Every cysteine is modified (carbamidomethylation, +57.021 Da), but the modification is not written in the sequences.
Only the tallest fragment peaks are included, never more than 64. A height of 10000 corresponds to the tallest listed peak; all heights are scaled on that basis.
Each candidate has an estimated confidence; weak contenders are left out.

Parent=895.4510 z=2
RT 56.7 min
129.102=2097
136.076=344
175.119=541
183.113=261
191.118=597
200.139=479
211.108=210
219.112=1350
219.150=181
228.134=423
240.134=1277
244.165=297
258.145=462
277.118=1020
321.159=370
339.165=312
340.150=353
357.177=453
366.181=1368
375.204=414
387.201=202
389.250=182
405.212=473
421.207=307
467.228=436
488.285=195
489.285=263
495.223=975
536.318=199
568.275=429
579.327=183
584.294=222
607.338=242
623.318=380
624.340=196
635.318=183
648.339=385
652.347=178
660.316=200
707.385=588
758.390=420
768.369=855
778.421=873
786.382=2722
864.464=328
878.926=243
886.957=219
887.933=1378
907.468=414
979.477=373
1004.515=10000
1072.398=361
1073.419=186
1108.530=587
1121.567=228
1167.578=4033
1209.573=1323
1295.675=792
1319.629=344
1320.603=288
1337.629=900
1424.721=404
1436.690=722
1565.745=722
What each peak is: {"imm Y": 136.076, "y1+": 175.119, "a2+": 191.118, "b2+": 219.112, "EK-H2O internal": 240.134, "EK internal": 258.145, "FE internal": 277.118, "y2-NH3+": 321.159, "b3+": 366.181, "FEK-H2O internal": 387.201, "FEK internal": 405.212, "EKY internal": 421.207, "a4+": 467.228, "b4+": 495.223, "FEKY internal": 568.275, "y5+": 579.327, "y11++": 584.294, "b5+": 623.318, "y12++": 648.339, "y7+": 707.385, "a6+": 758.390, "b6-H2O+": 768.369, "y8+": 778.421, "b6+": 786.382, "y9+": 907.468, "y10+": 1004.515, "y11+": 1167.578, "y12+": 1295.675, "y13+": 1424.721}
Plausible peptides:
#1 AFFEKYPEAGAGAIYR - 99%
Mods: none
Elemental formula: C85H120N20O23
Precursor error: +2.2 ppm
Matched intensity: 68%
Bond coverage: 10 of 15
Measured neutral mass: 1788.887 Da

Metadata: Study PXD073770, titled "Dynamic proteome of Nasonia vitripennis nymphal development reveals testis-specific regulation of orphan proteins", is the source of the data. Organism of origin: Nasonia vitripennis. Digestion: trypsin. Instrument used: Q Exactive HF.